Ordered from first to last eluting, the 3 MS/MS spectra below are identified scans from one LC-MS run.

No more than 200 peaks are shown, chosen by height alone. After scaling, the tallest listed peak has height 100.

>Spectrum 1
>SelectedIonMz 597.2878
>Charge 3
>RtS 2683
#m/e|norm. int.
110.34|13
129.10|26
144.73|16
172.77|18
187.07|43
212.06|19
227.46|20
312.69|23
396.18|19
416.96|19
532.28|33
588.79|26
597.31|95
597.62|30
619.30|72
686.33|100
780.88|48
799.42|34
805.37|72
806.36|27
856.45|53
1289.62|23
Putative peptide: KLEAEDLGEGESEQQK (prob. 0.90)
Elemental formula: C73H120N20O32
Mass error: +2.1 ppm
Explained intensity: 56%
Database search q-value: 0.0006
Residues whose order the peaks leave open: K1-D6, G10-E11, E13-K16
Peak identities:
- y1-H2O+, 129.10
- int GE, 187.07
- y4+, 532.28
- y5+, 619.30
- b6+, 686.33
- b7+, 799.42
- y7+, 805.37
- y7+ M+1, 806.36
- b8+, 856.45

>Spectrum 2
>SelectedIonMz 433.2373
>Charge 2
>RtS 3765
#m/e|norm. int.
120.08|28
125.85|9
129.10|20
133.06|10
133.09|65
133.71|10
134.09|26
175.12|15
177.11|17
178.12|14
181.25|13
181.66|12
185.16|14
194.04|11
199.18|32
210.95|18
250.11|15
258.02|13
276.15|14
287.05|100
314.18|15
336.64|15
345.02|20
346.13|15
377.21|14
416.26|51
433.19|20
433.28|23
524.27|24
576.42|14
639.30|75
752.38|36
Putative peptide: LLDFTEK (prob. 0.95)
Elemental formula: C40H64N8O13
Mass error: +0.9 ppm
Explained intensity: 31%
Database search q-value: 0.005
Residues whose order the peaks leave open: E6-K7
Peak identities:
- immonium F, 120.08
- y1-H2O+, 129.10
- a2+, 199.18
- y2+, 276.15
- y3+, 377.21
- y4+, 524.27
- y5+, 639.30
- y6+, 752.38

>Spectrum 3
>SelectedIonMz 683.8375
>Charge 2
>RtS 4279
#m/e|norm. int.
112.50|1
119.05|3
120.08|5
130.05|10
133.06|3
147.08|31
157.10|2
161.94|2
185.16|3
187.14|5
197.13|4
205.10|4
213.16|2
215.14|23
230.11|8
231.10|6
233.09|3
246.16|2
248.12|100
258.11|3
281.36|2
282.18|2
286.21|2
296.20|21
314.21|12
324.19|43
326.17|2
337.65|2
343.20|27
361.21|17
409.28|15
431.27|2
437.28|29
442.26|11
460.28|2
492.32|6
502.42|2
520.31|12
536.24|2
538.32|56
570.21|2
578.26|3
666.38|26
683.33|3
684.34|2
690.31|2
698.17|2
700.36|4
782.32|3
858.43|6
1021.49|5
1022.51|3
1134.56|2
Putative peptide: TMIYSAPLEDAR (prob. 0.90)
Elemental formula: C59H95N15O20S
Mass error: +0.4 ppm
Explained intensity: 6%
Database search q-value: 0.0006
Residues whose order the peaks leave open: T1-M2, S5-A6, P7-D10, A11-R12
Peak identities:
- a2+, 205.10
- b2+, 233.09
- y2+, 246.16
- b5-H2O+, 578.26
- y6+, 700.36
- y8+, 858.43
- y9+, 1021.49
- y10+, 1134.56

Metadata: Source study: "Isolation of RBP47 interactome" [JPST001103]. The sample derives from Arabidopsis thaliana. Sample conditions: material: leaf; extract: anti-GFP immunoprecipitate, on-bead tryptic digest. The peptides come from proteins digested with trypsin. Measurements were performed with LTQ Orbitrap as the instrument.